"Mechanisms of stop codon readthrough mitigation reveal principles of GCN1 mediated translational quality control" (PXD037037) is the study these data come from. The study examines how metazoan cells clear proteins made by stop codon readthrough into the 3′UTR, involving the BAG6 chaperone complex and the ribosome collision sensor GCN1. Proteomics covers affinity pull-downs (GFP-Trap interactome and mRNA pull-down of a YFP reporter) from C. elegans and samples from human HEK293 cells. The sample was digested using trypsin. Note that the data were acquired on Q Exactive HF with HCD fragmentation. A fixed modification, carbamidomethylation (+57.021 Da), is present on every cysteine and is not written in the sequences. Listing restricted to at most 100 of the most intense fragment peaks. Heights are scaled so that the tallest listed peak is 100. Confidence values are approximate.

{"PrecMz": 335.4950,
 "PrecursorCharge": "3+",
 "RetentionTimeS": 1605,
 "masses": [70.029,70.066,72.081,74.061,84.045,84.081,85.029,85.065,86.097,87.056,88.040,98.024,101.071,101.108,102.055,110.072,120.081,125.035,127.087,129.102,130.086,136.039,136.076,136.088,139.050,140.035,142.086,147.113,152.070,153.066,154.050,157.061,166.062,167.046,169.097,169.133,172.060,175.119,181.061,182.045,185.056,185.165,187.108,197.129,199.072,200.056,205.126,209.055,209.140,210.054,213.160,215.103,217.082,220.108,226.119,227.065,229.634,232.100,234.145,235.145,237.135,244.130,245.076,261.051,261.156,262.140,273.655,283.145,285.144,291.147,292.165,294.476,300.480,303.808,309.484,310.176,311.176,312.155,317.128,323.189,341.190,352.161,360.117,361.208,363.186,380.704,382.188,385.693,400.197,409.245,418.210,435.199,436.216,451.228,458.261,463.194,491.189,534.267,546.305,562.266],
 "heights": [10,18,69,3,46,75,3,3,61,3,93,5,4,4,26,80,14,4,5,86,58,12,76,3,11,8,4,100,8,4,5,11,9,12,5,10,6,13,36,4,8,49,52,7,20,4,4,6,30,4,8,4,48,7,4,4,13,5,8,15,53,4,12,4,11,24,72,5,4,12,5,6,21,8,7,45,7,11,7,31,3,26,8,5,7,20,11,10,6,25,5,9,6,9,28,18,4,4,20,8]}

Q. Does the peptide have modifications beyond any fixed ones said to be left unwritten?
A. Modifications to report: none.

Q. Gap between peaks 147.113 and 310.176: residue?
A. It works out to 163.063, which fits tyrosine (Y) (residue mass 163.063).

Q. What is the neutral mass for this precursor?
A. 1003.463 Da, obtained as 3 × (m/z − 1.00728).

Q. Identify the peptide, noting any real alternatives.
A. DEDVHVYK (99%)

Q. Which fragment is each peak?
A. 147.11 = y1, 88.04 = a1, 129.10 = y1-H2O, 110.07 = imm H, 136.08 = imm Y, 84.08 = imm K-NH3, 273.66 = y4^2, 72.08 = imm V, 130.09 = y1-NH3, 237.14 = int. VH, 187.11 = int. DV-CO, 217.08 = a2, 84.05 = imm E-H2O, 310.18 = y2, 323.19 = y5^2, 209.14 = int. VH-CO, 352.16 = int. DVH, 102.06 = imm E, 409.25 = y3, 546.31 = y4, 380.70 = y6^2, 245.08 = b2, 451.23 = int. DVHV, 436.22 = y7-H2O^2, 400.20 = int. HVY, 292.17 = y2-H2O, 227.07 = b2-H2O, 101.11 = imm K, 205.13 = y3^2, 215.10 = int. DV, 74.06 = y1^2

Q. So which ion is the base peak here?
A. Identity of m/z 147.113: y1 - the last residue (K), charge 1+.

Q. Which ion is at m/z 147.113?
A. The ion at m/z 147.113 is y1, corresponding to the last residue (K), charge 1+.